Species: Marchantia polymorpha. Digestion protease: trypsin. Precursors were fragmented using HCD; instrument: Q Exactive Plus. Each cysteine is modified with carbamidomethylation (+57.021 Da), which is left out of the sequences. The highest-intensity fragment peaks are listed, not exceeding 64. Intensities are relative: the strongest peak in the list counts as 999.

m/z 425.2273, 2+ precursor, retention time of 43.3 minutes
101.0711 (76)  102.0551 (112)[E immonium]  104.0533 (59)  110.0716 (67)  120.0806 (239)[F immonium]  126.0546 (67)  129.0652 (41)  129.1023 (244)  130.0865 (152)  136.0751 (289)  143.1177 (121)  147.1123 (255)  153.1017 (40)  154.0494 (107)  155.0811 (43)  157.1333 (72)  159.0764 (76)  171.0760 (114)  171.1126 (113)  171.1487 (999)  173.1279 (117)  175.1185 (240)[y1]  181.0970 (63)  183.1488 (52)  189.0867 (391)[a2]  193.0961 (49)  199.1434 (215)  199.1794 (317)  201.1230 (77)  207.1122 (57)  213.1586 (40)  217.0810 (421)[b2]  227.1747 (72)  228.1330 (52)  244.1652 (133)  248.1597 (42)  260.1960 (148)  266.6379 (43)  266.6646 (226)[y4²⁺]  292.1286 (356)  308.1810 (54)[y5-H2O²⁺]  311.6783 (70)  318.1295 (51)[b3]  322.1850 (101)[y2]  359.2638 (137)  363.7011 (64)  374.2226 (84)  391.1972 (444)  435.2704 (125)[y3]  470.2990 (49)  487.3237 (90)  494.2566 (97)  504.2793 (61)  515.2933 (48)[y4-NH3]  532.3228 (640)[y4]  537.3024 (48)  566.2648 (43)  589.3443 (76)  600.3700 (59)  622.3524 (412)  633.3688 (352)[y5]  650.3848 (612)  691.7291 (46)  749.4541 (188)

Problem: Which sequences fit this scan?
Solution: {"SETPLFR": 0.98}